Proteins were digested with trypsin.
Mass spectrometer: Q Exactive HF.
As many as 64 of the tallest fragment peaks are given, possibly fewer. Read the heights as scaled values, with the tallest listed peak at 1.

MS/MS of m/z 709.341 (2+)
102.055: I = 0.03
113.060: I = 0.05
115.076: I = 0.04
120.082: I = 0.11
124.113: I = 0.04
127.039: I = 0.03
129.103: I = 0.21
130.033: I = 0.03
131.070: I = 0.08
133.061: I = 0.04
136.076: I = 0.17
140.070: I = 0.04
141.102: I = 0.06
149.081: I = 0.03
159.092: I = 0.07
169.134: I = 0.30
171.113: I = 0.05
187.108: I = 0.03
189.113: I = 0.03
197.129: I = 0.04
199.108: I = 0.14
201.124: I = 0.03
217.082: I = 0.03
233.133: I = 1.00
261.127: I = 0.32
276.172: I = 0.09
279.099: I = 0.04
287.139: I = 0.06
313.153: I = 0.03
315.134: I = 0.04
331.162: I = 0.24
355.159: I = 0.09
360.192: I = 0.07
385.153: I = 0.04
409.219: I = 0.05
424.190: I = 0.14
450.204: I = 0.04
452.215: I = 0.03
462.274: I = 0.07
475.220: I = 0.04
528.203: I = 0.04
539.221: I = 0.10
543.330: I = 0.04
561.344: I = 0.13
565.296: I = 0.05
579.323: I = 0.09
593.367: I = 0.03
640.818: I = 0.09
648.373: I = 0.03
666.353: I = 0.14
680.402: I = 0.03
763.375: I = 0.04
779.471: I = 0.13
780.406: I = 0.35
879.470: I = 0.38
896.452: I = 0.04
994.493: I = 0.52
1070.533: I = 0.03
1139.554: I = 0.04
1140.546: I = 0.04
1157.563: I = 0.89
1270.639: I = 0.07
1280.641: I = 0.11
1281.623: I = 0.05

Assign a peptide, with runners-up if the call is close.
#1 M[Oxidation]IYDVNSGLFRS (prob. 99%)

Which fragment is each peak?
409.219 y3 +FRS, 579.323 y5 +GL, 666.353 y6 +S, 780.406 y7 +N, 879.470 y8 +V, 994.493 y9 +D, 1157.563 y10 +Y, 1270.639 y11 +I, 261.127 b2 +M[Oxidation]I, 424.190 b3 +Y, 539.221 b4 +D, 763.375 y7-NH3, 1139.554 y10-H2O, 1140.546 y10-NH3, 197.129 b2-CH4SO, 360.192 b3-CH4SO, 475.220 b4-CH4SO, 233.133 a2, 171.113 internal GL, 279.099 internal YD, 120.082 imm F, 136.076 imm Y

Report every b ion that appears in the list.
b2, b3 and b4.

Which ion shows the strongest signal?
m/z 233.133 corresponds to a2, i.e. the first 2 residues (MI), charge 1+, minus CO.